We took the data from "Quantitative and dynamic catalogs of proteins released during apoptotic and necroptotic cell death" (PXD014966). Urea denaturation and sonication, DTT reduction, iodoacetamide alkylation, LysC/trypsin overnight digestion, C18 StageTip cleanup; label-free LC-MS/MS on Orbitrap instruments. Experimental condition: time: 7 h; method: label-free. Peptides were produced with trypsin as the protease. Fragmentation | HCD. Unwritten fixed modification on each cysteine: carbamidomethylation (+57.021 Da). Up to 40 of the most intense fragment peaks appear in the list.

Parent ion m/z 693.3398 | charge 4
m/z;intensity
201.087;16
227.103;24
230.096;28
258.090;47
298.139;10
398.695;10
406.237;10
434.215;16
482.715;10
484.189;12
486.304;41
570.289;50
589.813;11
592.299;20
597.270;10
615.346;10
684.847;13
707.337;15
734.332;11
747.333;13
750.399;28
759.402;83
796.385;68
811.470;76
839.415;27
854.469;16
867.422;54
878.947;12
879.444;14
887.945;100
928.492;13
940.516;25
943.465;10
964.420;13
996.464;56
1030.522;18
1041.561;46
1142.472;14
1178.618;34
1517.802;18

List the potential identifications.
KPEASGPEAEPCPELHTEPVEPLTR (0.99)

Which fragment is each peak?
201.087 [int(EA)] | 227.103 [int(PE)] | 230.096 [int(PC-CO)] | 258.090 [int(PC)] | 298.139 [int(PEA)] | 398.695 [b8++] | 406.237 [y7++] | 434.215 [b9++] | 484.189 [int(EPCP)] | 486.304 [y4] | 570.289 [b6] | 589.813 [y10++] | 592.299 [y15+++] | 597.270 [int(PCPEL)] | 615.346 [y5] | 707.337 [int(PELHTE)] | 734.332 [int(PCPELH)] | 750.399 [y13-H2O++] | 759.402 [y13++] | 796.385 [b8] | 811.470 [y7] | 839.415 [y14++] | 867.422 [b9] | 878.947 [y15-H2O++] | 879.444 [y15-H2O++ isotope] | 887.945 [y15++] | 940.516 [y8] | 943.465 [y16-H2O++] | 996.464 [b10] | 1041.561 [y9] | 1178.618 [y10] | 1517.802 [y13]

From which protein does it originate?
WD repeat-containing protein 91 (WDR91, A4D1P6), residues 355 to 379.

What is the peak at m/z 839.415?
mz=839.415; ion=y14++; description=the last 14 residues (CPELHTEPVEPLTR), charge 2+

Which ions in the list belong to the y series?
y4, y5, y7, y8, y9, y10, y13, y14 and y15.